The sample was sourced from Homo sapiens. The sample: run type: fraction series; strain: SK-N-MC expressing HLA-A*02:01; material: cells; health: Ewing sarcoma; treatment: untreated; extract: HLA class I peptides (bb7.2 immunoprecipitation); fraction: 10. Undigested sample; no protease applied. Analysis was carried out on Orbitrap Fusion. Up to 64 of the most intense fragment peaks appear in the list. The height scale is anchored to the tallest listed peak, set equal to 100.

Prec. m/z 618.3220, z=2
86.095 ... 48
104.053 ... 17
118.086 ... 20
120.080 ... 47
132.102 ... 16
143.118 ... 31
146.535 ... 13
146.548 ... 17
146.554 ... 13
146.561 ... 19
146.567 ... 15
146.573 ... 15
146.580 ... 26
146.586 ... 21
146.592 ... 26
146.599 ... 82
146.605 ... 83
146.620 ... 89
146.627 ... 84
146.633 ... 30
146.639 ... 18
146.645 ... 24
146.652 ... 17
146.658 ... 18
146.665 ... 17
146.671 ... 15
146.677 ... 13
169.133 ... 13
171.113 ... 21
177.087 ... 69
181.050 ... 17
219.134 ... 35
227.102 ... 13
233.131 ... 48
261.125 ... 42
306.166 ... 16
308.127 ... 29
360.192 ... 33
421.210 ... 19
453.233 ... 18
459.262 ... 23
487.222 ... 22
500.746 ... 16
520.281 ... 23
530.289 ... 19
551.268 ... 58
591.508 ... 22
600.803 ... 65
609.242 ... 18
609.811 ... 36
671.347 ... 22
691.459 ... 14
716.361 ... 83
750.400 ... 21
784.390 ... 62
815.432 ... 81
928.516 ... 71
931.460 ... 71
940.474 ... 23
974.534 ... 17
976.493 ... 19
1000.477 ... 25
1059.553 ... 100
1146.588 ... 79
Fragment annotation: [(86.10, "immonium L/I"), (104.05, "immonium M"), (143.12, "a2"), (171.11, "b2"), (177.09, "y2"), (308.13, "y3"), (360.19, "int(PYV)"), (421.21, "y4"), (459.26, "int(PYVV)"), (520.28, "y5"), (609.81, "p-NH3++"), (716.36, "b7"), (815.43, "b8"), (928.52, "b9"), (976.49, "y9-H2O"), (1059.55, "b10"), (1146.59, "b11")]
Top hit: AVADPYVVIMSA
Match probability: 99%
Modifications: none; Formula: C56H90N12O17S; Share of listed intensity explained: 36%; Cleavages seen: 6 of 11; Neutral mass: 1234.629 Da
Probable co-eluting peptide: M(+15.99)LPEPSLFSTV, charge 2, m/z 618.81; its peaks: y1 118.09, y2 219.13, b2 261.13, y3 306.17, y4 453.23, b4 487.22, y7 750.40, b7 784.39, b8 931.46